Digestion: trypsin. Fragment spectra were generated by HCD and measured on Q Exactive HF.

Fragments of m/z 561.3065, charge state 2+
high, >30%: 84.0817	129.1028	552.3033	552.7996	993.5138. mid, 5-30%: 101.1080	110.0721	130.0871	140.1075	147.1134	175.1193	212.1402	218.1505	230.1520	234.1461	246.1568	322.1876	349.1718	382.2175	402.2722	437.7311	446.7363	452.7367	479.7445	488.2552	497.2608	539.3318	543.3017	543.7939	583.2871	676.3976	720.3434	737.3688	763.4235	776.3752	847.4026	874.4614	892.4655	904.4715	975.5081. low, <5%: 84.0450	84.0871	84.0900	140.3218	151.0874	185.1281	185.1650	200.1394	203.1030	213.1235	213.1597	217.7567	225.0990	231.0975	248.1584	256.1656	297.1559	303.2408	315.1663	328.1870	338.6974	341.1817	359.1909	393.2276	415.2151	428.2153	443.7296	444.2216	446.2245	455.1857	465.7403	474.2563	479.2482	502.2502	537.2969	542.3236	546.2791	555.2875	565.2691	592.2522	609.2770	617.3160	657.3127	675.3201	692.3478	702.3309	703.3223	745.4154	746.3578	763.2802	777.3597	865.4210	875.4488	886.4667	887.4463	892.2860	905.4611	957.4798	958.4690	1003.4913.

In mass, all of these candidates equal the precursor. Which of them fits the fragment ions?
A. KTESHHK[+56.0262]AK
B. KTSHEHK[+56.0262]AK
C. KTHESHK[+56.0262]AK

A (KTESHHK[+56.0262]AK).

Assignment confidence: probable
Matched peaks: {"147.1134": "y1", "218.1505": "y2", "402.2722": "y3", "539.3318": "y4", "676.3976": "y5", "338.6974": "y5++", "763.4235": "y6", "382.2175": "y6++", "892.4655": "y7", "446.7363": "y7++", "993.5138": "y8", "497.2608": "y8++", "230.1520": "b2", "359.1909": "b3", "446.2245": "b4", "583.2871": "b5", "720.3434": "b6", "904.4715": "b7", "452.7367": "b7++", "975.5081": "b8", "488.2552": "b8++", "129.1028": "y1-H2O", "130.0871": "y1-NH3", "200.1394": "y2-H2O", "745.4154": "y6-H2O", "874.4614": "y7-H2O", "437.7311": "y7-H2O++", "212.1402": "b2-H2O", "213.1235": "b2-NH3", "341.1817": "b3-H2O", "428.2153": "b4-H2O", "565.2691": "b5-H2O", "702.3309": "b6-H2O", "703.3223": "b6-NH3", "887.4463": "b7-NH3", "443.7296": "b7-H2O++", "444.2216": "b7-NH3++", "958.4690": "b8-NH3", "479.2482": "b8-H2O++", "479.7445": "b8-NH3++", "101.1080": "a1", "555.2875": "a5", "692.3478": "a6", "552.3033": "prec-H2O++", "552.7996": "prec-NH3++", "203.1030": "internal-TE-CO", "225.0990": "internal-SH", "231.0975": "internal-TE", "256.1656": "internal-K[+56.0262]A", "322.1876": "internal-HK[+56.0262]", "393.2276": "internal-HK[+56.0262]A", "546.2791": "internal-SHHK[+56.0262]", "84.0450": "imm E-H2O", "84.0817": "imm K-NH3", "110.0721": "imm H"}